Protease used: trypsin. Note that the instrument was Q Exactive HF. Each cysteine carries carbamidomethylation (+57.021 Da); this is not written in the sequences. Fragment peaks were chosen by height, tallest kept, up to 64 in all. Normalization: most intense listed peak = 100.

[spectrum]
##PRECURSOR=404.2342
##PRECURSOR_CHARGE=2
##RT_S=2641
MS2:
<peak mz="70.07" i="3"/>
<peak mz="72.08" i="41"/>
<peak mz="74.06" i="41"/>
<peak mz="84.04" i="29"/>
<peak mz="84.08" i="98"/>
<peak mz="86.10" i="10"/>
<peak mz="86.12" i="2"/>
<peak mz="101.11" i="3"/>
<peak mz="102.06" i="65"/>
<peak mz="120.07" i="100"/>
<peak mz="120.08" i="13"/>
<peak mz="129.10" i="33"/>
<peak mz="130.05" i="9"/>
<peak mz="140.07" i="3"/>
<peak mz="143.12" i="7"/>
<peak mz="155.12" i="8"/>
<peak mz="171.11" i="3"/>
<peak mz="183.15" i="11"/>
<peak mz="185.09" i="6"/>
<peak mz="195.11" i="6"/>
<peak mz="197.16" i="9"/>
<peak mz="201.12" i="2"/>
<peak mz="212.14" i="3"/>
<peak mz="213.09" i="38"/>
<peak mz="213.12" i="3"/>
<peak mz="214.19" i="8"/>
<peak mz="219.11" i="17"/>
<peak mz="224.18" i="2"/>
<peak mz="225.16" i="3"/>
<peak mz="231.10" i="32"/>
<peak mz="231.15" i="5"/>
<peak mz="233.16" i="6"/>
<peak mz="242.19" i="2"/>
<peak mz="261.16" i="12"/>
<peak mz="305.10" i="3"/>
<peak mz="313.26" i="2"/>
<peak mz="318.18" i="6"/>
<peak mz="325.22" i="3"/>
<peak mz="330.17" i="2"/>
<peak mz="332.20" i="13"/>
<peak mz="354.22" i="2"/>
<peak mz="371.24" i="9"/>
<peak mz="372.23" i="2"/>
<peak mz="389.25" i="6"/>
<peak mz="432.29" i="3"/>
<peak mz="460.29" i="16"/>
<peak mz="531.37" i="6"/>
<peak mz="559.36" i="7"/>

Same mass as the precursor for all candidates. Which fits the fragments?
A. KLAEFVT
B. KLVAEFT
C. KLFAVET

Answer: C
b and y ions matched: 2 for A, 2 for B and 5 for C.

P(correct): 0.98
Peak assignments: 72.08 -> V immonium; 74.06 -> T immonium; 84.04 -> E-H2O immonium; 84.08 -> K-NH3 immonium; 86.10 -> L/I immonium; 101.11 -> a1; 102.06 -> y1-H2O; 120.07 -> y1; 120.08 -> F immonium; 143.12 -> int. AV-CO; 171.11 -> int. AV; 214.19 -> a2; 219.11 -> int. FA; 224.18 -> b2-H2O; 225.16 -> b2-NH3; 231.10 -> y2-H2O; 233.16 -> int. LF-CO; 242.19 -> b2; 261.16 -> int. LF; 318.18 -> int. FAV; 330.17 -> y3-H2O; 332.20 -> int. LFA; 371.24 -> b3-H2O; 372.23 -> b3-NH3; 389.25 -> b3; 432.29 -> a4; 460.29 -> b4; 531.37 -> a5; 559.36 -> b5